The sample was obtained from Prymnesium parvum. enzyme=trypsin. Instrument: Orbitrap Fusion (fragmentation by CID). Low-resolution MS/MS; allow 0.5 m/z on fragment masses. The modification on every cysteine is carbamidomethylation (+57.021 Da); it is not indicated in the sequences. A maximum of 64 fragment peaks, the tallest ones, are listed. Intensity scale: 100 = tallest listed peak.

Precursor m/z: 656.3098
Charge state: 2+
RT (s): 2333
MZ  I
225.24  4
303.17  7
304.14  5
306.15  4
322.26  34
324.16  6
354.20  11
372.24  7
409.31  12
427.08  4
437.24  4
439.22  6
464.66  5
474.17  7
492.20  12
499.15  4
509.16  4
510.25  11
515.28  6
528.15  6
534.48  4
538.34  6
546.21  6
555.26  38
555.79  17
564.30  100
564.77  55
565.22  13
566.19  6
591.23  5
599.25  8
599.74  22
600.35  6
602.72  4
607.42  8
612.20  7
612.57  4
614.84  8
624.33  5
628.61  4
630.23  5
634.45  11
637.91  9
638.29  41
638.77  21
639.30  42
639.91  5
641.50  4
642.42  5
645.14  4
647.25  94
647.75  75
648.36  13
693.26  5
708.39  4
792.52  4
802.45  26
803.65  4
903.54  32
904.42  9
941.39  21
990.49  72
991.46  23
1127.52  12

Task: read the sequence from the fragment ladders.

Since the precursor at m/z 656.3098 has charge 2+, its neutral mass is 1310.605 Da.

y ladder, starting at 19.018 for water plus a proton, read from the C-terminus:
y2 306.15: +287.13 = maybe M + R, or T + W; order not shown
y3 437.24: +131.09 = M
y4 538.34: +101.10 = T
y5 639.30: +100.96 = T
y6 802.45: +163.15 = Y
y7 903.54: +101.09 = T
y8 990.49: +86.95 = S
y9 1127.52: +137.03 = H
Last y ion to MH+: 184.09 = maybe A + L/I, or P + S; order not shown

b ladder, read from the N-terminal end, beginning with a proton (1.007):
b? 322.26: +321.25 = a gap of unknown composition
b? 409.31: +87.05 = S
b? 510.25: +100.94 = T

Sequence with mass gaps: <184.09>HSTYTTM<287.13>.

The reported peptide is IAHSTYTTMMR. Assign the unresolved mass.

184.09 Da is IA, whose residues add up to 184.121.
287.13 Da is MR, whose residues add up to 287.142.
Calculated mass 1310.611 Da; observed 1310.605 Da.

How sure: secure
Labelled peaks:
564.30,y9++
647.25,p-H2O++
990.49,y8
639.30,y5
555.26,y9-H2O++
322.26,b3
903.54,y7
802.45,y6
991.46,y8 iso1
599.74,y10++
409.31,b4
1127.52,y9
510.25,b5
904.42,y7 iso1
538.34,y4
437.24,y3
306.15,y2
803.65,y6 iso1